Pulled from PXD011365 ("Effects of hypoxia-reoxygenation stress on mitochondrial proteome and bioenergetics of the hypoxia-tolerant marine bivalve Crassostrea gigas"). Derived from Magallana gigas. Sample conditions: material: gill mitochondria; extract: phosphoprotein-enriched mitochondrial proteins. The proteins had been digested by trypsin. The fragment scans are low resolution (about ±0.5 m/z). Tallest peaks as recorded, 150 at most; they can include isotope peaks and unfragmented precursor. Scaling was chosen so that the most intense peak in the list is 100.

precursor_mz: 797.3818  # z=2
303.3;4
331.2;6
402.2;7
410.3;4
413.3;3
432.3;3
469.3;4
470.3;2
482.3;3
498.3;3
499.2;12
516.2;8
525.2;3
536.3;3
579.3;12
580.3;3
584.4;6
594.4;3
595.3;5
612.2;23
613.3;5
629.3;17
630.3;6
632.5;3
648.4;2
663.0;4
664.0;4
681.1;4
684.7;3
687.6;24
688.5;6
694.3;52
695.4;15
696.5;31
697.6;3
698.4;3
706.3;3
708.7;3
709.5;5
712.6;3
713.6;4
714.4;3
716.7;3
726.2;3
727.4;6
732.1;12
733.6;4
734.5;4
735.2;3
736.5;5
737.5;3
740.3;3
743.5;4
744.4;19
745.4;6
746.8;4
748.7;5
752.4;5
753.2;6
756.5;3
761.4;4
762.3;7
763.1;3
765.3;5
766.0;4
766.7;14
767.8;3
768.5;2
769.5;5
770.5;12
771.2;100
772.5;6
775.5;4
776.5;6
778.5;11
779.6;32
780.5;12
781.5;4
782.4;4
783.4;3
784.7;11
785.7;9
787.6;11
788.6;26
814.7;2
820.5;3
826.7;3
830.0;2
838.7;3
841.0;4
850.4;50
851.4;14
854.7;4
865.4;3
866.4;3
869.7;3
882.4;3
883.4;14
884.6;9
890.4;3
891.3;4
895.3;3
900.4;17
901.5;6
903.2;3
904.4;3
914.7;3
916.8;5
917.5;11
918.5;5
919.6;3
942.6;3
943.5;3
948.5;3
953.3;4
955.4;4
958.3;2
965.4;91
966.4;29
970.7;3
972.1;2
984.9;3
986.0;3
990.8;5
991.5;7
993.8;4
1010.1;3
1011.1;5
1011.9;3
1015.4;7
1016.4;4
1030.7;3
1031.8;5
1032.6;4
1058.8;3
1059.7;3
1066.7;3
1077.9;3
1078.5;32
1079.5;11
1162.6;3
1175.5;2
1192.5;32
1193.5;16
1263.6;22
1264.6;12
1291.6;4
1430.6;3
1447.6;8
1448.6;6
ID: MAQANLDGVDFEGVK
Conf.: confident, 99%
Modifications: none | Elemental formula: C68H108N18O24S | Calculated mass: 1592.7505 Da | Error: -0.9 ppm | Intensity explained: 54% | Cleavages seen: 12 of 14 | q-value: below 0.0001
Assignments: 965.4 [y(9)], 694.3 [y(6)], 850.4 [y(8)], 1078.5 [y(10)], 1192.5 [y(11)], 696.5 [y(13)++], 966.4 [y(9) isotope], 788.6 [p-H2O++], 687.6 [y(13)-H2O++], 612.2 [b(6)-NH3], 1263.6 [y(12)], 744.4 [b(7)], 900.4 [b(9)], 629.3 [b(6)], 1193.5 [y(11) isotope], 695.4 [y(6) isotope], 883.4 [b(9)-NH3], 851.4 [y(8) isotope], 1264.6 [y(12) isotope], 499.2 [b(5)-NH3], 579.3 [y(5)], 732.1 [y(14)++], 1079.5 [y(10) isotope], 884.6 [b(9)-NH3 isotope], 516.2 [b(5)], 1447.6 [b(14)], 402.2 [b(4)], 1015.4 [b(10)], 1448.6 [b(14) isotope], 331.2 [b(3)], 630.3 [b(6) isotope], 745.4 [b(7) isotope], 901.5 [b(9) isotope], 613.3 [b(6)-NH3 isotope], 1291.6 [b(12)], 1016.4 [b(10) isotope], 882.4 [b(9)-H2O], 432.3 [y(4)], 580.3 [y(5) isotope], 1430.6 [b(14)-NH3]